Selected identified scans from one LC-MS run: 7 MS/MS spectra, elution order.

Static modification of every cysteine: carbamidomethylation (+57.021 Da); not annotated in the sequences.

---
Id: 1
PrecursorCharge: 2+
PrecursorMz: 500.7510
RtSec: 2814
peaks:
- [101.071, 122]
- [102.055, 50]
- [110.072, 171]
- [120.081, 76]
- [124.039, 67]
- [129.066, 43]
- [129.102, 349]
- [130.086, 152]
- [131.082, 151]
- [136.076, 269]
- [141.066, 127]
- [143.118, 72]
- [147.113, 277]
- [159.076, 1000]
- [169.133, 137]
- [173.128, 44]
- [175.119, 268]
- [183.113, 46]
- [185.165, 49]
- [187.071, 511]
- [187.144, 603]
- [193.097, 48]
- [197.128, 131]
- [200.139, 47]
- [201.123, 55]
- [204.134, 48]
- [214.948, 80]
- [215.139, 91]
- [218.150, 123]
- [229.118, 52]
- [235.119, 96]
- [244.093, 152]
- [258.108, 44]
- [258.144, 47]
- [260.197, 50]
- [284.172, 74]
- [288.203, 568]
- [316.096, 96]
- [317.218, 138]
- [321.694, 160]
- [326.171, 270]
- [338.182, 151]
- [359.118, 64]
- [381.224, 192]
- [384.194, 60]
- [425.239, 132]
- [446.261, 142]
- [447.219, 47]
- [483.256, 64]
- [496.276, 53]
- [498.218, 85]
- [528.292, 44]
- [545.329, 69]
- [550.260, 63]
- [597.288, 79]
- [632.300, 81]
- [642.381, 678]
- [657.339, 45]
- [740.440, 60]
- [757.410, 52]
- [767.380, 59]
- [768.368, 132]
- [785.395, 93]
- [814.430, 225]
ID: DAGDPVEVAK
Confidence in the match: very high, 99%
Precursor mass error: +0.2 ppm
Ion assignments:
ion	m/z
y1+ +K	147.113
y2+ +A	218.150
y3+ +V	317.218
y4+ +E	446.261
y5+ +V	545.329
y6+ +P	642.381
y6++	321.694
y7+ +D	757.410
y8+ +G	814.430
b2+ +DA	187.071
b3+ +G	244.093
b4+ +D	359.118
y1-H2O+	129.102
y1-NH3+	130.086
y2-H2O+	200.139
y2-NH3+	201.123
a2+	159.076
internal-PVE	326.171
internal-PVEV	425.239
internal-PVEVA	496.276
immonium E	102.055

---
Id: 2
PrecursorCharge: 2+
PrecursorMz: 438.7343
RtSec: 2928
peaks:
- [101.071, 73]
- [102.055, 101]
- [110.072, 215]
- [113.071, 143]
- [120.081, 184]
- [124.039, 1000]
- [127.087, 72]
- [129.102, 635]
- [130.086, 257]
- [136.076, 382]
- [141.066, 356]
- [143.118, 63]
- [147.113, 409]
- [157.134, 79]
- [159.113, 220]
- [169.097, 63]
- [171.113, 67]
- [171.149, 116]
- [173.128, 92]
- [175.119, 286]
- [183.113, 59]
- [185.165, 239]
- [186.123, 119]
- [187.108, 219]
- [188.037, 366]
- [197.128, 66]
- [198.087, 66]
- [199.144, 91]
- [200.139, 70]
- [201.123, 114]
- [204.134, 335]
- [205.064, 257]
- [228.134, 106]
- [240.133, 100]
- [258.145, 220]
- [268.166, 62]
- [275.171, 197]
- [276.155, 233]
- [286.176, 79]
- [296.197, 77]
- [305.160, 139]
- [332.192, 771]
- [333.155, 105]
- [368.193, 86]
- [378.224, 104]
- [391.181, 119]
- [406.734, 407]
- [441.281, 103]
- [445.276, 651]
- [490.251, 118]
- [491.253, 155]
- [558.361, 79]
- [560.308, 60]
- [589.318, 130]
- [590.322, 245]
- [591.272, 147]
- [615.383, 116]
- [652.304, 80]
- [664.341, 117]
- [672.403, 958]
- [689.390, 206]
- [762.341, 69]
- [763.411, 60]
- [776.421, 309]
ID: GM(ox)GGILGAGK
Confidence in the match: very high, 99%
Precursor mass error: +0.6 ppm
Ion assignments:
ion	m/z
y1+ +K	147.113
y2+ +G	204.134
y3+ +A	275.171
y4+ +G	332.192
y5+ +L	445.276
y6+ +I	558.361
y7+ +G	615.383
y8+ +G	672.403
b2+ +GM(ox)	205.064
y1-H2O+	129.102
y1-NH3+	130.086
y2-H2O+	186.123
y2-NH3+	187.108
y3-NH3+	258.145
b2-CH4SO+	141.066
b3-CH4SO+	198.087
b5-CH4SO+	368.193
parent-CH4SO++	406.734
internal-GGI	228.134

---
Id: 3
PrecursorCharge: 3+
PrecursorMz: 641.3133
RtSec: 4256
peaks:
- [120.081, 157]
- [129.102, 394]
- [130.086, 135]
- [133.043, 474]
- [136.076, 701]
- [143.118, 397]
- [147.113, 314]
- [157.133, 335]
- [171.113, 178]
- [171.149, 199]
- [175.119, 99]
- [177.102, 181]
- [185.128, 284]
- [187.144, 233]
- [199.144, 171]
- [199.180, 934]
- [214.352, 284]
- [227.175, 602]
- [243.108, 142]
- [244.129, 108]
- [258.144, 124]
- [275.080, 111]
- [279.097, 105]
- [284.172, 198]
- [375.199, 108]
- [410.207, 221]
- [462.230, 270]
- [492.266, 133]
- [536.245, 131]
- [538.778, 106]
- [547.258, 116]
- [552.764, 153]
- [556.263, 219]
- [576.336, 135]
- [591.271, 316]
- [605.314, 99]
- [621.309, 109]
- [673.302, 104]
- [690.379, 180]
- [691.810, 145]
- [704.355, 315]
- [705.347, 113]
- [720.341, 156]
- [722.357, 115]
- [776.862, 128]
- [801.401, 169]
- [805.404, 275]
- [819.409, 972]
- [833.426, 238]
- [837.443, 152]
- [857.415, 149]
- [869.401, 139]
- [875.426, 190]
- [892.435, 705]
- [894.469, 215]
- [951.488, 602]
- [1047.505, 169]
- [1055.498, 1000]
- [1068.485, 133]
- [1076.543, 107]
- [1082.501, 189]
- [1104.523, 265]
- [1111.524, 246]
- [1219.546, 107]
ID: LAGQGLYDGPMPTEAHHK
Confidence in the match: very high, 99%
Precursor mass error: +1.5 ppm
Ion assignments:
ion	m/z
y1+ +K	147.113
y2+ +H	284.172
y4+ +AH	492.266
y5+ +E	621.309
y6+ +T	722.357
y7+ +P	819.409
y7++	410.207
y9+ +PM	1047.505
y10+ +G	1104.523
y10++	552.764
y11+ +D	1219.546
y12++ +Y	691.810
y14++ +GL	776.862
y16++ +GQ	869.401
b2+ +LA	185.128
b9+	875.426
y1-H2O+	129.102
y1-NH3+	130.086
y7-H2O+	801.401
b9-H2O+	857.415
a2+	157.133
internal-GQG	243.108
internal-QGLY	462.230
internal-PTEAH	536.245
internal-PTEAHH	673.302
immonium Y	136.076

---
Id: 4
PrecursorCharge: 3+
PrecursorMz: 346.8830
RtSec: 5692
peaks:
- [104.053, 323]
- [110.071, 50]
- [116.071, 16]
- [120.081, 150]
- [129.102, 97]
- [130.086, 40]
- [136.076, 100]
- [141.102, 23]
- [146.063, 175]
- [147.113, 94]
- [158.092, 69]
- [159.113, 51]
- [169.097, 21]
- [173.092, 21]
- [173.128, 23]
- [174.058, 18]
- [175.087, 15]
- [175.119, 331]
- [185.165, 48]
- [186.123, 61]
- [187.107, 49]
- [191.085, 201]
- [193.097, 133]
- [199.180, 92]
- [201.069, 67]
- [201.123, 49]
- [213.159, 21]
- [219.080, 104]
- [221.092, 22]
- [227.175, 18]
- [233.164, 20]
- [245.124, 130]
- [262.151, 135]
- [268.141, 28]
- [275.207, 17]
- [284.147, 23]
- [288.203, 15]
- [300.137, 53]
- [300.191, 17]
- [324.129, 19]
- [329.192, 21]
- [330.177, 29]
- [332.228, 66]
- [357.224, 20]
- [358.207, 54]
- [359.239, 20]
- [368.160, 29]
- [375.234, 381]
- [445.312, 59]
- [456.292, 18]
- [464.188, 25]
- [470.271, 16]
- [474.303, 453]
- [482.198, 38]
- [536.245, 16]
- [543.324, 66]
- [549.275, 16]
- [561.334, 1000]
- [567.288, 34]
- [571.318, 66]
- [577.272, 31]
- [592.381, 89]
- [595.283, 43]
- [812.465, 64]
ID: LIGYFLGKK
Confidence in the match: high, 90%
Precursor mass error: -0.2 ppm
Ion assignments:
ion	m/z
y1+ +K	147.113
y2+ +K	275.207
y3+ +G	332.228
y4+ +L	445.312
y5+ +F	592.381
y7+ +GY	812.465
b2+ +LI	227.175
y1-H2O+	129.102
y1-NH3+	130.086
a2+	199.180
immonium F	120.081
immonium Y	136.076

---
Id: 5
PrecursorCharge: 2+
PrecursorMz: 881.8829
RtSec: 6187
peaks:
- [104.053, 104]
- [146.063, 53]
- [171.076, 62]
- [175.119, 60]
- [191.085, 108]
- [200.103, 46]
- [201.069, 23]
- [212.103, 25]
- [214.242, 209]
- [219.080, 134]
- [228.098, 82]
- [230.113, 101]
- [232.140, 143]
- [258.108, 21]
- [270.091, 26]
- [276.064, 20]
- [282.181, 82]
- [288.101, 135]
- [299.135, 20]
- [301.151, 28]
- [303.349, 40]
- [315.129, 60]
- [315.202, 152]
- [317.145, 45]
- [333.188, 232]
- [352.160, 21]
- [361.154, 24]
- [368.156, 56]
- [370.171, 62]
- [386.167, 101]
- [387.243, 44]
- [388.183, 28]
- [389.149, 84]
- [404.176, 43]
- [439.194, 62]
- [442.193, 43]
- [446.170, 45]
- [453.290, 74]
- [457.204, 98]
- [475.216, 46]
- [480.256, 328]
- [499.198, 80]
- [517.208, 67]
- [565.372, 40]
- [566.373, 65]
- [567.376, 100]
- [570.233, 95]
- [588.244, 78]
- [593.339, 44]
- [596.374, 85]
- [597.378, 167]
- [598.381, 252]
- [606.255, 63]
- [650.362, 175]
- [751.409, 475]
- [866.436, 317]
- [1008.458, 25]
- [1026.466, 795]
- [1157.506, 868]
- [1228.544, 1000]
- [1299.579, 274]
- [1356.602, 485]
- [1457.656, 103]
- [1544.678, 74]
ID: MSSTGAAMCDTGIFTGR
Confidence in the match: very high, 99%
Precursor mass error: +1.6 ppm
Ion assignments:
ion	m/z
y1+ +R	175.119
y2+ +G	232.140
y3+ +T	333.188
y4+ +F	480.256
y5+ +I	593.339
y6+ +G	650.362
y7+ +T	751.409
y8+ +D	866.436
y9+ +C	1026.466
y10+ +M	1157.506
y11+ +A	1228.544
y12+ +A	1299.579
y13+ +G	1356.602
y14+ +T	1457.656
y15+ +S	1544.678
b2+ +MS	219.080
b7+	606.255
y9-H2O+	1008.458
b2-H2O+	201.069
b3-H2O+	288.101
b4-H2O+	389.149
b5-H2O+	446.170
b6-H2O+	517.208
b7-H2O+	588.244
a2+	191.085
internal-GAA	200.103
internal-TGA-H2O	212.103
internal-TGA	230.113
internal-CD	276.064
internal-TGAA	301.151
internal-STGA	317.145
immonium M	104.053

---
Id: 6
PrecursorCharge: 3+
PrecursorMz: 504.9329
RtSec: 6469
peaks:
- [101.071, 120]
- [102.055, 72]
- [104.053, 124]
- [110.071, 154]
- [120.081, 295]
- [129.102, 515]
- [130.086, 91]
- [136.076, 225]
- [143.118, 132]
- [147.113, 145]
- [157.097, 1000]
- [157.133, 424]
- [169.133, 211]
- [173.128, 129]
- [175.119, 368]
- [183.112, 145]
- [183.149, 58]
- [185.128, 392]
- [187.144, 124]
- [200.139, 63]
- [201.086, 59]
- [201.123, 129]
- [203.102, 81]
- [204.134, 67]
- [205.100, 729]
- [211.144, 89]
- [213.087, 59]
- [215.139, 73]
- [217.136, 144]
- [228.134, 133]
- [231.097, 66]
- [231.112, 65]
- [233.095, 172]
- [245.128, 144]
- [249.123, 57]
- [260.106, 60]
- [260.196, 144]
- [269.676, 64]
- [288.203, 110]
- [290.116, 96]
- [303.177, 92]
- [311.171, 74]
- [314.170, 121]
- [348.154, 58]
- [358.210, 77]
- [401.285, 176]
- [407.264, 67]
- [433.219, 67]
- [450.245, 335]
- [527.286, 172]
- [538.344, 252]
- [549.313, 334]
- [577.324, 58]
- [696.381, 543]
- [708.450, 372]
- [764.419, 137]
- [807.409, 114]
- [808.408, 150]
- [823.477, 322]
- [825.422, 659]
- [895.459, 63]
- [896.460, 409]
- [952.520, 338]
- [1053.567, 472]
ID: TMGAVTEDGLHLIR
Confidence in the match: very high, 99%
Precursor mass error: +0.2 ppm
Ion assignments:
ion	m/z
y1+ +R	175.119
y2+ +I	288.203
y3+ +L	401.285
y4+ +H	538.344
y4++	269.676
y6+ +GL	708.450
y7+ +D	823.477
y8+ +E	952.520
y9+ +T	1053.567
y9++	527.286
b2+ +TM	233.095
b3+ +G	290.116
a2+	205.100
internal-GAV	228.134
internal-MGA	260.106
immonium E	102.055
immonium M	104.053
immonium H	110.071

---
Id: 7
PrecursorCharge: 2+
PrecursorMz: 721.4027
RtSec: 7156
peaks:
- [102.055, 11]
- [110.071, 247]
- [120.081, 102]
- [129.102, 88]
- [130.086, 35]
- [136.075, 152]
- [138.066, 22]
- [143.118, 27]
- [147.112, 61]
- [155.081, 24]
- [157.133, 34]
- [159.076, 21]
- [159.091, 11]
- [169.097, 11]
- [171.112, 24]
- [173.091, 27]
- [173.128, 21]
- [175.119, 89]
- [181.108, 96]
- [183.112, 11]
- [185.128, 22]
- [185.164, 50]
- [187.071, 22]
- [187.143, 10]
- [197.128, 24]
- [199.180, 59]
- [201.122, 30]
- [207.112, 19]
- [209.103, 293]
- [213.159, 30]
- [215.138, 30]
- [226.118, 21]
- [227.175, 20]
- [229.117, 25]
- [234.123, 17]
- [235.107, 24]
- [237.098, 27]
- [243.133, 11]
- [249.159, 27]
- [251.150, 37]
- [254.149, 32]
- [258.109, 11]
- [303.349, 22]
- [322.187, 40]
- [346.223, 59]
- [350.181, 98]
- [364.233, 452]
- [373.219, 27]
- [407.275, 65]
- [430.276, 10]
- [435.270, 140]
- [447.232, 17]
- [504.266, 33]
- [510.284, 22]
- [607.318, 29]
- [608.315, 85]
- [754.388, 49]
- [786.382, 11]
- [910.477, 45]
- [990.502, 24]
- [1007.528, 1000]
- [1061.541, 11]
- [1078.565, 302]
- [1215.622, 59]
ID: LLHAPGVFFSPTR
Confidence in the match: very high, 99%
Precursor mass error: +2.1 ppm
Ion assignments:
ion	m/z
y1+ +R	175.119
y3+ +PT	373.219
y5+ +FS	607.318
y6+ +F	754.388
y8+ +GV	910.477
y9+ +P	1007.528
y9++	504.266
y10+ +A	1078.565
y11+ +H	1215.622
y11++	608.315
b2+ +LL	227.175
b3+ +H	364.233
b4+ +A	435.270
y8-NH3++	447.232
y9-NH3+	990.502
y10-NH3+	1061.541
b3-H2O+	346.223
a2+	199.180
a4+	407.275
internal-PG	155.081
internal-AP	169.097
internal-HA-CO	181.108
internal-FS-CO	207.112
internal-HA	209.103
internal-APG	226.118
internal-FS	235.107
internal-LH	251.150
internal-PGV	254.149
internal-LHA	322.187
immonium H	110.071
immonium F	120.081

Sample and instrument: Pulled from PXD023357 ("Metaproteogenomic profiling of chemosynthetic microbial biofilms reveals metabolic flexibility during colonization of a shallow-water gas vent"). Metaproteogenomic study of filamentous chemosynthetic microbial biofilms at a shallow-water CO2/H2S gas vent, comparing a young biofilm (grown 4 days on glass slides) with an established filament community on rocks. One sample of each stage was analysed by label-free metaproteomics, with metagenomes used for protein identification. Recorded for this sample: organism: microbial mat metagenome (Epsilon- and Gammaproteobacteria); material: filamentous microbial biofilm; setting: shallow-water marine gas vent, about 3 m depth; extract: total protein, Laemmli buffer and urea, in-gel trypsin digest; method: label-free nanoLC-MS/MS, C18, Q Exactive HF, data-dependent acquisition. The protease used was trypsin.